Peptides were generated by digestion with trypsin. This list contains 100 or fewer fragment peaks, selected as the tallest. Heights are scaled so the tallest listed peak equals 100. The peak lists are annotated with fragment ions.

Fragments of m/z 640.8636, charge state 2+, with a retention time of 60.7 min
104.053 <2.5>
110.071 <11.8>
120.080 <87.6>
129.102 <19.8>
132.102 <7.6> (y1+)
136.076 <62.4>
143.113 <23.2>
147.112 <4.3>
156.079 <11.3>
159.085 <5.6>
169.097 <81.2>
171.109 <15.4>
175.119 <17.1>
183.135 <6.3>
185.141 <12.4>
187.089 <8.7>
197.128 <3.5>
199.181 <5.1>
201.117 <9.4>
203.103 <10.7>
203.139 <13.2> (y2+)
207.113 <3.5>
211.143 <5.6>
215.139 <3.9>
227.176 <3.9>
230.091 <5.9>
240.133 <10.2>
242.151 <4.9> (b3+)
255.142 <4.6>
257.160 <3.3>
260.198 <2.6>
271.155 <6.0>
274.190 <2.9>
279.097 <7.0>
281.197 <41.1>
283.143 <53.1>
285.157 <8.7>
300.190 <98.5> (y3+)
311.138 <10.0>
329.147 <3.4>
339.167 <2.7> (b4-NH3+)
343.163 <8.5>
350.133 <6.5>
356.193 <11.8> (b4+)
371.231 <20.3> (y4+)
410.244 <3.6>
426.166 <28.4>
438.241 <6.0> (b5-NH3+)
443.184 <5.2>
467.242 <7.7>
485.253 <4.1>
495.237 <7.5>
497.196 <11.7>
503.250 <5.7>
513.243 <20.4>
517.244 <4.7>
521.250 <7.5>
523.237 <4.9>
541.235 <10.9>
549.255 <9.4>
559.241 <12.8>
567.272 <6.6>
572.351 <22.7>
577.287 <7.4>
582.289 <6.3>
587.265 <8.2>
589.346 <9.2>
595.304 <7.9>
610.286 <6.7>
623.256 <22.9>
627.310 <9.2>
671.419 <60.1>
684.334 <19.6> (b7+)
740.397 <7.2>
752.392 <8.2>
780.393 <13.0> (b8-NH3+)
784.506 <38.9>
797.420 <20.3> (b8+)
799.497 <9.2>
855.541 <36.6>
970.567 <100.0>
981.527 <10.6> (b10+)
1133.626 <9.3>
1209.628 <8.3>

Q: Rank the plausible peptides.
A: AVANVNDIIAPAL
ID confidence: 0.99

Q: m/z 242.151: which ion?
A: You are looking at b3+ at m/z 242.151, which corresponds to the first 3 residues (AVA), charge 1+.